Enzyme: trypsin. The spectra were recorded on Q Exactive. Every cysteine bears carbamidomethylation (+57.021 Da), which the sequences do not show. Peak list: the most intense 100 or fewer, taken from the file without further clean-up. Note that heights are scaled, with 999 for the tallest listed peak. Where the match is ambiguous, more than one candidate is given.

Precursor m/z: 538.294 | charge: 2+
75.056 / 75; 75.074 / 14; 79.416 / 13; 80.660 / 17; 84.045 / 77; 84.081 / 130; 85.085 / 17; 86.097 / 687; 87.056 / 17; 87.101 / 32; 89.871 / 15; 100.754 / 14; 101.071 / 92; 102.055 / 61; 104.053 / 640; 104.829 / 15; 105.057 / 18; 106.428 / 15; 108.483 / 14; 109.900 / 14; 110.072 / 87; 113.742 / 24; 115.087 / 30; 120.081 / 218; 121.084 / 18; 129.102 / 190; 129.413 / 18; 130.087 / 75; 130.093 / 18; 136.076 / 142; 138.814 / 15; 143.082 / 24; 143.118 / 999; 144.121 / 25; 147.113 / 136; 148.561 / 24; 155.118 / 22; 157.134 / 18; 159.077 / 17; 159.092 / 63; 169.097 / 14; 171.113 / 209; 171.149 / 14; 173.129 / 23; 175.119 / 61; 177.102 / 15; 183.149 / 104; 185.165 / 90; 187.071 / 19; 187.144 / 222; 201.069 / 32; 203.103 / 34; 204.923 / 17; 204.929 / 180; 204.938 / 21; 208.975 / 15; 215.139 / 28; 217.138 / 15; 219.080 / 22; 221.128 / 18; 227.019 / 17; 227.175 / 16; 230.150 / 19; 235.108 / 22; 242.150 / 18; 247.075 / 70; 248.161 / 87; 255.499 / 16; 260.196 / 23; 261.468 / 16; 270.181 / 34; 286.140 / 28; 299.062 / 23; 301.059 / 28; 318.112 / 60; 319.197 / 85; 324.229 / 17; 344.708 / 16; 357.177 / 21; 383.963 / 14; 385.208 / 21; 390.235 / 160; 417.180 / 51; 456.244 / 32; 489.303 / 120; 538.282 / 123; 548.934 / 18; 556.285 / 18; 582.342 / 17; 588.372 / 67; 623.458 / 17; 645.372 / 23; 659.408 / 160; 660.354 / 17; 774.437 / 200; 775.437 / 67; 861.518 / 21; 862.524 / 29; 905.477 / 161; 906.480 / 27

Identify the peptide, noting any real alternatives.
GIMDAVVAATK
Assignment confidence: 99%
Next best: none

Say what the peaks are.
Imm-K-NH3: 84.081
Imm-K-NH3 13C: 85.085
Imm-L/I: 86.097
Imm-L/I 13C: 87.101
Imm-M: 104.053
Imm-M 13C: 105.057
int AA-CO: 115.087
y1-H2O: 129.102
y1-NH3: 130.087
int AA: 143.082
a2: 143.118
a2 13C: 144.121
y1: 147.113
int DA-CO: 159.077
b2: 171.113
int DA: 187.071
int MD-CO: 219.080
y2-H2O: 230.150
int VAA: 242.150
int MD: 247.075
y2: 248.161
int AVV: 270.181
int DAV: 286.140
int MDA: 318.112
y3: 319.197
int DAVV: 385.208
y4: 390.235
b4: 417.180
y5: 489.303
y6: 588.372
y7: 659.408
y8: 774.437
y8 13C: 775.437
y9: 905.477
y9 13C: 906.480